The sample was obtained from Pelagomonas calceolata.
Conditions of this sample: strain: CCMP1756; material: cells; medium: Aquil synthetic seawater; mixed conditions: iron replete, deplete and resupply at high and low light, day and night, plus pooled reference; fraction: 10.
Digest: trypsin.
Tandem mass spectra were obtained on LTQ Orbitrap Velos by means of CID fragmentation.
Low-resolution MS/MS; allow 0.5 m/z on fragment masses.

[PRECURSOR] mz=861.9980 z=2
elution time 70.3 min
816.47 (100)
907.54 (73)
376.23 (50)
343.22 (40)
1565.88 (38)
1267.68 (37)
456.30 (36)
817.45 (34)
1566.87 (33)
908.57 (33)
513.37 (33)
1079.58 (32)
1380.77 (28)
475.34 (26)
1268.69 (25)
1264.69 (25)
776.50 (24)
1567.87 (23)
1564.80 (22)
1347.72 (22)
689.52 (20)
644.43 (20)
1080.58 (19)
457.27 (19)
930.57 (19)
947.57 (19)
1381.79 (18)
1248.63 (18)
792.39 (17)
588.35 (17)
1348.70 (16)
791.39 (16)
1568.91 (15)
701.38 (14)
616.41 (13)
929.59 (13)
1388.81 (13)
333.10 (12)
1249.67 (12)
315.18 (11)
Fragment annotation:
376.23: y1 +K(+229.16)
475.34: y2 +V
588.35: y3 +L
689.52: y4 +T
776.50: y5 +S
907.54: y6 +M
1079.58: y8 +GD
1267.68: y10 +GM
1380.77: y11 +L
343.22: b1 +(+229.16)-L
456.30: b2 +L
513.37: b3 +G
644.43: b4 +M
701.38: b5 +G
816.47: b6 +D
947.57: b7 +M
1248.63: b10 +STL
1347.72: b11 +V
929.59: b7-H2O
315.18: a1
616.41: a4
817.45: b6 13C
908.57: y6 13C
1080.58: y8 13C
1268.69: y10 13C
1348.70: b11 13C
1381.79: y11 13C
Call: (+229.16)-LLGMGDMSTLVK(+229.16) (prob. 0.99)
Modifications: a TMT 6/10/11-plex tag on the N-terminus and a TMT 6/10/11-plex tag on K12 | Theoretical neutral mass: 1721.9825 Da | Share of listed intensity explained: 75% | Bond coverage: 11 of 11 | Measured neutral mass: 1721.981 Da